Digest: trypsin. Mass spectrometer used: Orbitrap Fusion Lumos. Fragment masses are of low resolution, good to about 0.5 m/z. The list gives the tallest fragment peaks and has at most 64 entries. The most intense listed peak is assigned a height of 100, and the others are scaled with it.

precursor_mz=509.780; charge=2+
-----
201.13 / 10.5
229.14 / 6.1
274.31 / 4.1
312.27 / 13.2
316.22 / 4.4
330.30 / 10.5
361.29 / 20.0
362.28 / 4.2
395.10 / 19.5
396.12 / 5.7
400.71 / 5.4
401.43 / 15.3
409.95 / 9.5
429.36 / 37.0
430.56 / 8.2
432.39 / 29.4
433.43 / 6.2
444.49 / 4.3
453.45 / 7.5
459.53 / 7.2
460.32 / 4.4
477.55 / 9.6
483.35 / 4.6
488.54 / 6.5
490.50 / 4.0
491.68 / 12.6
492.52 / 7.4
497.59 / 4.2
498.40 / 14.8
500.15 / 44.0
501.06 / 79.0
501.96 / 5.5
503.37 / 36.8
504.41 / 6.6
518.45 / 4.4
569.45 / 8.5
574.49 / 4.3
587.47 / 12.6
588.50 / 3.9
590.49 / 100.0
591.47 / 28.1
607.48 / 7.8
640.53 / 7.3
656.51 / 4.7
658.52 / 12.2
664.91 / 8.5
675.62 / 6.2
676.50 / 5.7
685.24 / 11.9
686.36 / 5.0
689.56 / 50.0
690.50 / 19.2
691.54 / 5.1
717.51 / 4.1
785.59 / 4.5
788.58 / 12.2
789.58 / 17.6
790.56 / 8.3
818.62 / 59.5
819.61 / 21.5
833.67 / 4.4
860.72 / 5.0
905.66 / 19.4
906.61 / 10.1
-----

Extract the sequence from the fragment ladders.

The precursor at m/z 509.780 with charge 2+ has a neutral mass of 1017.545 Da.

y series, C-terminal end first, starting from the mass of water plus a proton (19.018):
y2 274.31: +255.29 = possibly R + V (order not shown)
y3 361.29: +86.98 = S
y4 432.39: +71.10 = A
y5 503.37: +70.98 = A
y6 590.49: +87.12 = S
y7 689.56: +99.07 = V
y8 818.62: +129.06 = E
y9 905.66: +87.04 = S
From the end of the y ladder to the whole peptide (MH+): 112.89 = L/I

Starting from a proton (1.007), the b series reads from the N-terminus:
b2 201.13: +200.12 = possibly A + E, or C + P, or L/I + S, or T + V (order not shown)
b3 330.30: +129.17 = E
b4 429.36: +99.06 = V
b6 587.47: +158.11 = possibly A + S, or G + T (order not shown)
b7 658.52: +71.05 = A
MH+ - H2O - last b ion: 342.02 = possibly R + W (order not shown)

Combined: LSEVSAAS[255.29]. These steps give only the mass of each gap. L stands for leucine or isoleucine, which have the same mass.

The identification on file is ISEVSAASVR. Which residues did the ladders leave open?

- VR: calculated 255.170, observed 255.29
Peptide mass: 1017.545 Da (calculated).

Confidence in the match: confident, 99%
Marked peaks: 274.31 (y2 +VR) | 361.29 (y3 +S) | 432.39 (y4 +A) | 503.37 (y5 +A) | 590.49 (y6 +S) | 689.56 (y7 +V) | 818.62 (y8 +E) | 409.95 (y8++) | 905.66 (y9 +S) | 453.45 (y9++) | 201.13 (b2 +IS) | 330.30 (b3 +E) | 429.36 (b4 +V) | 587.47 (b6 +SA) | 658.52 (b7 +A) | 312.27 (b3-H2O) | 498.40 (b5-H2O) | 569.45 (b6-H2O) | 640.53 (b7-H2O) | 717.51 (a8) | 501.06 (precursor-H2O++) | 362.28 (y3 isotope) | 433.43 (y4 isotope) | 504.41 (y5 isotope) | 588.50 (b6 isotope) | 591.47 (y6 isotope) | 690.50 (y7 isotope) | 819.61 (y8 isotope) | 906.61 (y9 isotope)